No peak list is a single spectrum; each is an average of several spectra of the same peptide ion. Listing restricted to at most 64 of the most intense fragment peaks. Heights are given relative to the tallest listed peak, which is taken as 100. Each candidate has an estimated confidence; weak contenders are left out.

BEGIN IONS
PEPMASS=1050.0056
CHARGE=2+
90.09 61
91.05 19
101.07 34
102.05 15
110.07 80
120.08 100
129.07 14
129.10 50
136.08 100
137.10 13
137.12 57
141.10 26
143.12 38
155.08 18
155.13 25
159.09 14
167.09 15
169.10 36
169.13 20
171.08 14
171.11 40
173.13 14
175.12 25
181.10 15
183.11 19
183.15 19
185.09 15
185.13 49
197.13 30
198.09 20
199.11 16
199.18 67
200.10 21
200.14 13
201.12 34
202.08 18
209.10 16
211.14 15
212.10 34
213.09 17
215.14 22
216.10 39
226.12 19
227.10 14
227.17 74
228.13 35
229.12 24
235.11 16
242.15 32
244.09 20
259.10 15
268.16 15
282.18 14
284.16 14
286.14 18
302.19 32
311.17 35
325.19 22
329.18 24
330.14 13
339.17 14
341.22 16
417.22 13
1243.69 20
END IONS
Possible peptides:
#1 GLAQGTD[+43.9898]VSFGSFGLK[+43.9898]AVGR[+43.9898] [0.60]
Fragment matches: 101.07 is Q immonium; 120.08 is F immonium; 143.12 is a2; 171.11 is b2; 202.08 is y1-NH3; 242.15 is b3; 259.10 is y2-NH3

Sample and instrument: Sample source (organism): Escherichia coli. Fragmentation = HCD.